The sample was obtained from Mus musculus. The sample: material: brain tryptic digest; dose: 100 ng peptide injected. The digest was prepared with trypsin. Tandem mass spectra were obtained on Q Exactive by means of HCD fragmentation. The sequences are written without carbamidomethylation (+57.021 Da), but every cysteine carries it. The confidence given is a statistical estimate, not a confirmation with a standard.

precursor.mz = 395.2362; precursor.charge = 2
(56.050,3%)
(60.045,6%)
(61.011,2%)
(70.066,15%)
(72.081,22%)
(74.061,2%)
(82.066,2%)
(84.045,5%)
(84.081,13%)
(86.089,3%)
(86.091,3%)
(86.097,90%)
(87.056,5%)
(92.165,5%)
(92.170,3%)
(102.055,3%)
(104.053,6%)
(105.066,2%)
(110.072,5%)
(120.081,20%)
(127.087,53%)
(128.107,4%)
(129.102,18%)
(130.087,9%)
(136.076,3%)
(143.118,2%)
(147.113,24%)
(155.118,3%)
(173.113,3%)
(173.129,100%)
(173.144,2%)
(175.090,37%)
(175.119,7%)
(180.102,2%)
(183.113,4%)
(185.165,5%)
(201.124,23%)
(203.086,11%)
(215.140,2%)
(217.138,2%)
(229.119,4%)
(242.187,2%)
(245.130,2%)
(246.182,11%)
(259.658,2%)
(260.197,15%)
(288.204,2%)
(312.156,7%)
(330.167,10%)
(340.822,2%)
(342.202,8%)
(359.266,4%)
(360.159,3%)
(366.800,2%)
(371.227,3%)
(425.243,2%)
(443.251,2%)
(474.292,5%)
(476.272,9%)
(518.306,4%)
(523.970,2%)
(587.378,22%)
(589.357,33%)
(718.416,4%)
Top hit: AMLDIVK
Probability correct: 99%
Chemical formula: C35H64N8O10S
Theoretical neutral mass: 788.4466 Da
Mass error: +14.2 ppm
Matched intensity: 42%
Backbone bonds with an ion: 6 of 6
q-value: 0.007
From protein: Metabotropic glutamate receptor 1 (Grm1, P97772)
Protein's organism: Mus musculus
Fragment matches: 72.081: imm. V, 84.081: imm. K-NH3, 86.097: imm. L/I, 104.053: imm. M, 129.102: y1-H2O, 130.087: y1-NH3, 147.113: y1, 175.090: a2, 203.086: b2, 246.182: y2, 342.202: internal LDI, 359.266: y3, 360.159: internal MLD, 474.292: y4, 587.378: y5, 718.416: y6